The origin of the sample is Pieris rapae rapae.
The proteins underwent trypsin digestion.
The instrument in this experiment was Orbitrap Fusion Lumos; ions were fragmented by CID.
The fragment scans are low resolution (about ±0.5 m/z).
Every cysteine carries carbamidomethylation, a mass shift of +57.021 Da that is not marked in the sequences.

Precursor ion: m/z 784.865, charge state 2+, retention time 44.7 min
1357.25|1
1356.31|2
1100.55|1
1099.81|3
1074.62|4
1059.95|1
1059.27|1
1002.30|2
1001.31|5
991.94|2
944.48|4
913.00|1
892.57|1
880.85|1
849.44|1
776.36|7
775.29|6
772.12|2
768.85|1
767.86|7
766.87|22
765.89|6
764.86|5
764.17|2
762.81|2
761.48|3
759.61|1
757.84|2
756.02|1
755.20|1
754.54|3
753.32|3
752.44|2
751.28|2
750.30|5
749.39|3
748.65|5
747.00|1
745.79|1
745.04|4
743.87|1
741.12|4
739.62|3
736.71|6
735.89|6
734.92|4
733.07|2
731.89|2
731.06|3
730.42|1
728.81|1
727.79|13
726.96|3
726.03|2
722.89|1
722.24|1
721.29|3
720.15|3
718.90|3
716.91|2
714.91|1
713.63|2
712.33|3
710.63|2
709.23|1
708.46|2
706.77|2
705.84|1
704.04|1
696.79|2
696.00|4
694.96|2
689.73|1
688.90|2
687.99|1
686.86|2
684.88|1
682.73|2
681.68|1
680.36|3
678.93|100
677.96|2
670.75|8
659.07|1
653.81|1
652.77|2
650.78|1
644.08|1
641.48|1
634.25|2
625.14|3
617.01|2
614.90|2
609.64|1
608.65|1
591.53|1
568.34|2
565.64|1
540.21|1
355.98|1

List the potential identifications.
VLPEEGPACENPEK
Est. probability: 95%

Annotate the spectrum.
625.14,b6
678.93,y12^2
775.29,b8-H2O
944.48,y8
1001.31,y9
1002.30,y9 M+1

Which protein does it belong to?
2-oxoglutarate dehydrogenase, mitochondrial (PMACD_LOCUS2118, A0A821MYC9, Pieris macdunnoughi), residues 957 to 970.